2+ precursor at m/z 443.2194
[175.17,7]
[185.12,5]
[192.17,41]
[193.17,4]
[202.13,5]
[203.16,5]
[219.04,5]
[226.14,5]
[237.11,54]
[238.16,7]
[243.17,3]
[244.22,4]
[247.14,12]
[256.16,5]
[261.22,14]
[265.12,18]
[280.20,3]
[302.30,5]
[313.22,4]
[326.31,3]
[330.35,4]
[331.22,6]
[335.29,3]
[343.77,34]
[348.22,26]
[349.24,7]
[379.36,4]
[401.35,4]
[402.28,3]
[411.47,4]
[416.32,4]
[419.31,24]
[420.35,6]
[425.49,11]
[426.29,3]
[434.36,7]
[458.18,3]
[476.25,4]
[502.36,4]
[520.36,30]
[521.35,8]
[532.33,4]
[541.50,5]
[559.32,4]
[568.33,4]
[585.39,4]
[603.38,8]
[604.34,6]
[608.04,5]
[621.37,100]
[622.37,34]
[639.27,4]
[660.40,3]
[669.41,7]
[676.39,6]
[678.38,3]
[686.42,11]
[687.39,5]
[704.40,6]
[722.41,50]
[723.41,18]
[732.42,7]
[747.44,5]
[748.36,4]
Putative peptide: YTTTASNK (prob. 99%)
Modified residues: none
Formula: C37H60N10O15
Share of listed intensity explained: 60%
Backbone bonds with an ion: 5 of 7
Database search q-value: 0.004
Precursor neutral mass: 884.424 Da
Residues whose order the peaks leave open: A5-S6, N7-K8
Peaks accounted for: a2 at 237.11; y2-18 at 243.17; y2-17 at 244.22; b2-18 at 247.14; y2 at 261.22; b2 at 265.12; y3-17 at 331.22; y3 or b3-18 at 348.22; y4-18 at 401.35; y4 at 419.31; y4 iso1 at 420.35; y5-18 at 502.36; y5 at 520.36; y5 iso1 at 521.35; y6-18 at 603.38; y6 at 621.37; y6 iso1 at 622.37; y7-18 at 704.40; y7 at 722.41; y7 iso1 at 723.41

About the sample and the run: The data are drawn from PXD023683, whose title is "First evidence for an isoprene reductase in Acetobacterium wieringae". Sample conditions: organism: enrichment culture (Acetobacterium wieringae and Comamonas sp.); material: cells; medium: H2/bicarbonate minimal medium; treatment: no isoprene; time: 10 days. The proteins had been digested by trypsin. Instrument and fragmentation method: Orbitrap Fusion Lumos, HCD. Expect fragment mass errors of up to 0.5 m/z.